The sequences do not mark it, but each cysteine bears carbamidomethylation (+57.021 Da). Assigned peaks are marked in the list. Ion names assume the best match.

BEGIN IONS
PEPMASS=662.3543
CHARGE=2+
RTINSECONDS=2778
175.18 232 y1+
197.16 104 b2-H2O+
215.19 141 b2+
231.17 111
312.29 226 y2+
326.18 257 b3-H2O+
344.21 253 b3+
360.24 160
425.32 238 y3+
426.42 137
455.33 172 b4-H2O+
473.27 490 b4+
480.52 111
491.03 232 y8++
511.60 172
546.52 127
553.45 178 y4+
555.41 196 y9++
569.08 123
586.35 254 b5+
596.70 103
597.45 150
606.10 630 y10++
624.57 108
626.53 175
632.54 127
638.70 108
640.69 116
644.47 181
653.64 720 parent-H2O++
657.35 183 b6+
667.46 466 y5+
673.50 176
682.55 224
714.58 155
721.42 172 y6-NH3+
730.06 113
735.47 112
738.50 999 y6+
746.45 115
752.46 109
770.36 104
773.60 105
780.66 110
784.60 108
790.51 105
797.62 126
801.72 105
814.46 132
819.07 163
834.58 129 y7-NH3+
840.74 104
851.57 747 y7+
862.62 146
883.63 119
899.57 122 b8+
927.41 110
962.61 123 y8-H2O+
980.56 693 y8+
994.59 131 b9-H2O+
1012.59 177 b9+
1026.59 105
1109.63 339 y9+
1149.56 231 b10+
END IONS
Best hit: (ac)-ATEELANKLHR
ID confidence: 99%
Formula: C56H94N18O19
Error: -0.2 ppm
Intensity explained: 65%
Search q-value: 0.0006
Protein's organism: Pogona vitticeps
Observed mass: 1322.694 Da
Residues whose order the peaks leave open: none

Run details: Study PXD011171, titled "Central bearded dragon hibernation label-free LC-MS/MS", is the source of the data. Biological source: Pogona vitticeps. Tissue homogenized in RIPA buffer with protease inhibitors, trypsin digestion, nanoLC C18 60 min gradient, Orbitrap Fusion Lumos positive DDA, HCD with ion-trap MS2, label-free quantification, Mascot search. Protein cleavage by trypsin. The mass spectrometer used for acquisition was Orbitrap Fusion Lumos. Fragments were measured at unit resolution, so match them within 0.5 m/z.